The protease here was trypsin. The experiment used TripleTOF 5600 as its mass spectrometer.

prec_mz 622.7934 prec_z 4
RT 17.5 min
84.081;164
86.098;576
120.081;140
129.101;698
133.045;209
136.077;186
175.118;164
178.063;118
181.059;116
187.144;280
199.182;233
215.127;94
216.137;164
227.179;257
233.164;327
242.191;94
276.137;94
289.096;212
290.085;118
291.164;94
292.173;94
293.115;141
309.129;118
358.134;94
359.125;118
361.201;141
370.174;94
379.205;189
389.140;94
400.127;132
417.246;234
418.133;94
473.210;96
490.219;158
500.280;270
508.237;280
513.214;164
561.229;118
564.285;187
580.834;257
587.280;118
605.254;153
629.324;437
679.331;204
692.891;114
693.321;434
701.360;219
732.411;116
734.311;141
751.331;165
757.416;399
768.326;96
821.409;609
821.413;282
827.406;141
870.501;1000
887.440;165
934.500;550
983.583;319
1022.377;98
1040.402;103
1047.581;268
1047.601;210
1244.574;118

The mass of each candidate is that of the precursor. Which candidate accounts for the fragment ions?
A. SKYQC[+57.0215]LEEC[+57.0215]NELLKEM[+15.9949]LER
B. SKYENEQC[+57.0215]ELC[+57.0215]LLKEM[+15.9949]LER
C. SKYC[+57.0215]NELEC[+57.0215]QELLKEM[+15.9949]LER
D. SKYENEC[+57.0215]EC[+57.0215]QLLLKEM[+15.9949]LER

D - SKYENEC[+57.0215]EC[+57.0215]QLLLKEM[+15.9949]LER. Totals of matched b and y ions: 8 for A, 10 for B, 8 for C and 12 for D.

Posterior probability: 0.99
Assignments: 175.118: y1, 417.246: y3, 564.285: y4, 693.321: y5, 821.413: y6, 934.500: y7, 1047.581: y8, 580.834: y9++, 216.137: b2, 508.237: b4, 751.331: b6, 1040.402: b8, 500.280: y4-CH4SO, 629.324: y5-CH4SO, 757.416: y6-CH4SO, 870.501: y7-CH4SO, 983.583: y8-CH4SO, 605.254: b5-NH3, 734.311: b6-NH3, 1022.377: b8-H2O, 1244.574: p++, 84.081: immonium K-NH3, 86.098: immonium L/I, 136.077: immonium Y